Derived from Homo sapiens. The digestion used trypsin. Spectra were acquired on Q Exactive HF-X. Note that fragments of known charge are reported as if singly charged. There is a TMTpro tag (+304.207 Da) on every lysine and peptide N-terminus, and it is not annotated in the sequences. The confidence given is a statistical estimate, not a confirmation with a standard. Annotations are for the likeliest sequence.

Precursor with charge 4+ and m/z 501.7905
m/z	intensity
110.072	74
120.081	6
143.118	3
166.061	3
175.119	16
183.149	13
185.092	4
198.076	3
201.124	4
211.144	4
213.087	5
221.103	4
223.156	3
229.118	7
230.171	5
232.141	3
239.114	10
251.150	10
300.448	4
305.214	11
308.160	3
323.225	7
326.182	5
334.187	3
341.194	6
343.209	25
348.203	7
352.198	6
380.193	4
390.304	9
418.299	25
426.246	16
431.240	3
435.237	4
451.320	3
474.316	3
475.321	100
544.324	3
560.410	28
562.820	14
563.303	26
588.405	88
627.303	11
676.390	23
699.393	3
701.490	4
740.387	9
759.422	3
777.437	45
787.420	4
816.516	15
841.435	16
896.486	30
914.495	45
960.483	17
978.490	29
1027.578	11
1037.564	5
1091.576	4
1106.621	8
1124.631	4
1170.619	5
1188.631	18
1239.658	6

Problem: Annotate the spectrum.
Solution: 175.119 = y1 +R, 343.209 = y3 +PA, 627.303 = y5 +HM(+15.99), 740.387 = y6 +L, 841.435 = y7 +T, 978.490 = y8 +H, 1091.576 = y9 +L, 1188.631 = y10 +P, 418.299 = b1 +L, 475.321 = b2 +G, 588.405 = b3 +L, 701.490 = b4 +I, 816.516 = b5 +D, 326.182 = y3-NH3, 426.246 = y4-CH4SO, 563.303 = y5-CH4SO, 676.390 = y6-CH4SO, 777.437 = y7-CH4SO, 914.495 = y8-CH4SO, 960.483 = y8-H2O, 1027.578 = y9-CH4SO, 1124.631 = y10-CH4SO, 1170.619 = y10-H2O, 1239.658 = y11-CH4SO, 390.304 = a1, 560.410 = a3, 183.149 = internal-PL-CO, 185.092 = internal-DP-CO, 201.124 = internal-ID-CO, 211.144 = internal-PL, 213.087 = internal-DP, 221.103 = internal-HT-H2O, 223.156 = internal-LH-CO, 229.118 = internal-ID, 239.114 = internal-HT, 251.150 = internal-LH, 334.187 = internal-LHT-H2O, 348.203 = internal-PLH, 352.198 = internal-LHT, 699.393 = internal-PLHTLH, 110.072 = H immonium, 305.214 = cleaved tag

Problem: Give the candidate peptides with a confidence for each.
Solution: LGLIDPLHTLHM(+15.99)PAR (0.98)

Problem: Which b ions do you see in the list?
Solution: b1, b2, b3, b4 and b5.

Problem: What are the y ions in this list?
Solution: y1, y3, y5, y6, y7, y8, y9 and y10.

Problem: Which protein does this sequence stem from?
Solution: Hydroxyacid-oxoacid transhydrogenase, mitochondrial (ADHFE1, Q8IWW8), residues 220 to 234.